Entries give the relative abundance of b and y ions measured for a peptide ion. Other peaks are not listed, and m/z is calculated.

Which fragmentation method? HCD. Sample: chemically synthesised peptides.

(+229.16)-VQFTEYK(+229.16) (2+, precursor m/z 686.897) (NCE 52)
329.239	999 = b_1
376.276	310 = y_1
385.218	30 = y_4++
457.297	689 = b_2
539.339	180 = y_2
604.366	130 = b_3
668.382	40 = y_3
705.413	60 = b_4
769.429	30 = y_4
834.456	20 = b_5

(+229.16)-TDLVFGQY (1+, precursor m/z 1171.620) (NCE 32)
331.218	70 = b_1
446.245	809 = b_2
559.329	899 = b_3
658.397	999 = b_4
805.466	410 = b_5
862.487	260 = b_6
990.546	250 = b_7

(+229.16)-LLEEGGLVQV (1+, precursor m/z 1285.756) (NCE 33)
246.145	30 = y_2
343.254	390 = b_1
345.213	20 = y_3
456.338	300 = b_2
585.381	480 = b_3
714.424	509 = b_4
771.445	230 = b_5
828.466	659 = b_6
941.551	999 = b_7
1040.619	699 = b_8
1168.677	310 = b_9

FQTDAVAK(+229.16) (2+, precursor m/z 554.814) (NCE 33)
276.134	539 = b_2
376.276	290 = y_1
377.182	70 = b_3
447.313	999 = y_2
492.209	40 = b_4
546.381	440 = y_3
563.246	50 = b_5
617.418	300 = y_4
662.314	20 = b_6
732.445	250 = y_5
833.493	689 = y_6

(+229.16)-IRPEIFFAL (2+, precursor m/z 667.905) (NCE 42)
132.102	270 = y_1
203.139	220 = y_2
343.254	80 = b_1
363.229	999 = b_4++
419.771	310 = b_5++
493.305	759 = b_6++
499.355	110 = b_2
566.839	360 = b_7++
596.408	10 = b_3
602.358	100 = b_8++
725.451	360 = b_4
838.535	190 = b_5
985.603	240 = b_6
992.556	20 = y_8
1132.672	60 = b_7
1203.709	20 = b_8